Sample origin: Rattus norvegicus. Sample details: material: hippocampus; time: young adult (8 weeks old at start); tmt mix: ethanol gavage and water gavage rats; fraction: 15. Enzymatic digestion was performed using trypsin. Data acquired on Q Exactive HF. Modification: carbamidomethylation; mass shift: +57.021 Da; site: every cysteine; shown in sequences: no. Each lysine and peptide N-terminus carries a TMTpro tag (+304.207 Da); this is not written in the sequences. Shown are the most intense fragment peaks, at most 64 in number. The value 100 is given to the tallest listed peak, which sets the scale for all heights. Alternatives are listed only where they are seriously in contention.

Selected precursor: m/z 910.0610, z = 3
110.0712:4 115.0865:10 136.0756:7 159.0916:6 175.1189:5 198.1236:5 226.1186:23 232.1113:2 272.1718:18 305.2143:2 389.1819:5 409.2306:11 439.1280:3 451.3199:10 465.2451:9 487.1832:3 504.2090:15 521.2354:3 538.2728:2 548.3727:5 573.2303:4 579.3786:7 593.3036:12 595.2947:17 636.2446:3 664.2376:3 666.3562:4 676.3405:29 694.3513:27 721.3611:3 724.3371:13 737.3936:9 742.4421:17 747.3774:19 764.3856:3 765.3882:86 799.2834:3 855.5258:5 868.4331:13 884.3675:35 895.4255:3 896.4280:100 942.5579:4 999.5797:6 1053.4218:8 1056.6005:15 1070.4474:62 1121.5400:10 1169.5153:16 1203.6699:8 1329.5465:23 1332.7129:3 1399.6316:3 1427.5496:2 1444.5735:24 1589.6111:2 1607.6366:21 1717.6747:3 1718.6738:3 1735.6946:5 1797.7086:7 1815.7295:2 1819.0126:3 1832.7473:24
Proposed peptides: {"CQTAMPQYDCVWCEGEHPR": "very high, 99%"}
PTMs: only the fixed ones
Calculated mass: 2727.1623 Da
Observed mass: 2727.161 Da
Peaks accounted for: 175.1189 -> y1; 272.1718 -> y2; 409.2306 -> y3; 538.2728 -> y4; 595.2947 -> y5; 724.3371 -> y6; 884.3675 -> y7; 1070.4474 -> y8; 1169.5153 -> y9; 1329.5465 -> y10; 1444.5735 -> y11; 1607.6366 -> y12; 1735.6946 -> y13; 1832.7473 -> y14; 465.2451 -> b1; 593.3036 -> b2; 694.3513 -> b3; 765.3882 -> b4; 896.4280 -> b5; 1121.5400 -> b7; 1399.6316 -> b9; 1053.4218 -> y8-NH3; 1427.5496 -> y11-NH3; 1717.6747 -> y13-H2O; 1718.6738 -> y13-NH3; 1815.7295 -> y14-NH3; 676.3405 -> b3-H2O; 747.3774 -> b4-H2O; 666.3562 -> a3; 737.3936 -> a4; 868.4331 -> a5; 198.1236 -> PQ-CO internal; 226.1186 -> PQ internal; 389.1819 -> PQY internal; 439.1280 -> YDC internal; 504.2090 -> PQYD internal; 664.2376 -> PQYDC internal; 110.0712 -> imm(H); 136.0756 -> imm(Y); 159.0916 -> imm(W); 305.2143 -> cleaved tag